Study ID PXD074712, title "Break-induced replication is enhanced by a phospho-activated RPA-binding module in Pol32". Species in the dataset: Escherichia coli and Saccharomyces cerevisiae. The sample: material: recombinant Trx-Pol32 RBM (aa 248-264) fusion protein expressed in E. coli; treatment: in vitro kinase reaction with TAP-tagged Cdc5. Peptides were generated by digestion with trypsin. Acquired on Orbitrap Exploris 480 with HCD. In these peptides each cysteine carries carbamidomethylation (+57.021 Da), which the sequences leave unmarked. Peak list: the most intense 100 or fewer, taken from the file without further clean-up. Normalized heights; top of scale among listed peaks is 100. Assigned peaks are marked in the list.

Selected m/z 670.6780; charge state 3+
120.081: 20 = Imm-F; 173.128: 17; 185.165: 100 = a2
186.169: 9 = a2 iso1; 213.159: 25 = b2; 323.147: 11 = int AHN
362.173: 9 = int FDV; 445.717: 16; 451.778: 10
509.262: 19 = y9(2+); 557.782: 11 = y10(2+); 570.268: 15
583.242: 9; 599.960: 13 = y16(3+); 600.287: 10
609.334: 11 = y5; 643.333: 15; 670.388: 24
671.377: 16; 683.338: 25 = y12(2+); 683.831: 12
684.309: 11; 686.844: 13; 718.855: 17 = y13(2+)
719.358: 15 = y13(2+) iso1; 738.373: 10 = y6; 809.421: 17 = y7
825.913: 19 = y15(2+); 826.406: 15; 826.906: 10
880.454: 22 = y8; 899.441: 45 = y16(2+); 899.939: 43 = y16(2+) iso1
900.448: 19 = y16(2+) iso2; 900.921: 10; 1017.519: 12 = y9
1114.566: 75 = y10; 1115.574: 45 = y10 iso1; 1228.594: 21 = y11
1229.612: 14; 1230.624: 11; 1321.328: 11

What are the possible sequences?
1. VIFDVAHNPHAAEYLTGR | 99%